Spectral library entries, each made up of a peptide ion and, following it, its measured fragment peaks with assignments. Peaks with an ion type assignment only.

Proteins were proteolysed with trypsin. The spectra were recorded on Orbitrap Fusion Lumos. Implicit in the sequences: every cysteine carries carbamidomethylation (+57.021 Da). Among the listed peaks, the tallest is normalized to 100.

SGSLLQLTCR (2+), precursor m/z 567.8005
mz:677.339 | relInt:100.0 | annotation:y5
mz:790.422 | relInt:84.4 | annotation:y6
mz:549.281 | relInt:50.2 | annotation:y4
mz:436.197 | relInt:30.1 | annotation:y3
mz:232.093 | relInt:27.3 | annotation:b3
mz:327.166 | relInt:21.0 | annotation:b4-H2O
mz:660.313 | relInt:17.2 | annotation:y5-NH3
mz:903.503 | relInt:14.8 | annotation:y7
mz:214.082 | relInt:13.6 | annotation:b3-H2O
mz:345.176 | relInt:13.3 | annotation:b4
mz:659.325 | relInt:9.7 | annotation:y5-H2O
mz:317.182 | relInt:8.9 | annotation:a4
mz:175.119 | relInt:8.5 | annotation:y1
mz:335.149 | relInt:7.7 | annotation:y2
mz:173.128 | relInt:7.5 | annotation:int. SL-CO
mz:145.061 | relInt:7.3 | annotation:b2
mz:990.537 | relInt:7.0 | annotation:y8
mz:201.124 | relInt:6.8 | annotation:int. SL
mz:430.265 | relInt:6.3 | annotation:a5
mz:242.149 | relInt:5.6 | annotation:int. LQ
mz:458.260 | relInt:5.3 | annotation:b5
mz:199.180 | relInt:4.4 | annotation:int. LL-CO
mz:440.250 | relInt:4.3 | annotation:b5-H2O
mz:773.394 | relInt:4.2 | annotation:y6-NH3
mz:318.122 | relInt:3.8 | annotation:y2-NH3
mz:204.097 | relInt:3.1 | annotation:a3
mz:419.171 | relInt:2.9 | annotation:y3-NH3
mz:227.175 | relInt:2.9 | annotation:int. LL
mz:117.066 | relInt:2.6 | annotation:a2
mz:532.256 | relInt:2.6 | annotation:y4-NH3
Posterior probability: 99%

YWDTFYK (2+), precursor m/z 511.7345
mz:136.076 | relInt:100.0 | annotation:imm Y
mz:673.318 | relInt:71.2 | annotation:y5
mz:859.396 | relInt:54.6 | annotation:y6
mz:322.154 | relInt:28.8 | annotation:a2
mz:558.289 | relInt:24.7 | annotation:y4
mz:310.176 | relInt:23.4 | annotation:y2
mz:129.102 | relInt:20.1 | annotation:y1-H2O
mz:346.139 | relInt:15.9 | annotation:int. DTF-H2O
mz:147.113 | relInt:14.2 | annotation:y1
mz:457.245 | relInt:9.4 | annotation:y3
mz:159.092 | relInt:8.4 | annotation:imm W
mz:130.086 | relInt:7.7 | annotation:y1-NH3
mz:350.148 | relInt:7.5 | annotation:b2
mz:364.149 | relInt:7.1 | annotation:int. DTF
mz:120.081 | relInt:7.0 | annotation:imm F
Posterior probability: 99%

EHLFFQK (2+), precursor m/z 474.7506
mz:249.098 | relInt:100.0 | annotation:b2-H2O
mz:267.108 | relInt:63.4 | annotation:b2
mz:129.102 | relInt:52.6 | annotation:y1-H2O
mz:362.182 | relInt:45.5 | annotation:b3-H2O
mz:380.193 | relInt:45.3 | annotation:b3
mz:682.390 | relInt:43.0 | annotation:y5
mz:569.309 | relInt:35.0 | annotation:y4
mz:147.113 | relInt:30.0 | annotation:y1
mz:120.081 | relInt:29.7 | annotation:imm F
mz:422.240 | relInt:28.1 | annotation:y3
mz:258.144 | relInt:25.7 | annotation:y2-NH3
mz:261.159 | relInt:25.0 | annotation:int. LF
mz:819.451 | relInt:24.6 | annotation:y6
mz:509.250 | relInt:23.1 | annotation:b4-H2O
mz:130.086 | relInt:22.9 | annotation:y1-NH3
mz:110.071 | relInt:19.0 | annotation:imm H
mz:257.160 | relInt:16.6 | annotation:y2-H2O
mz:275.172 | relInt:15.6 | annotation:y2
mz:101.071 | relInt:15.1 | annotation:imm Q
mz:276.134 | relInt:14.7 | annotation:int. FQ
mz:527.264 | relInt:11.7 | annotation:b4
mz:233.164 | relInt:10.5 | annotation:int. LF-CO
mz:239.114 | relInt:9.2 | annotation:a2
mz:674.328 | relInt:8.6 | annotation:b5
Posterior probability: 99%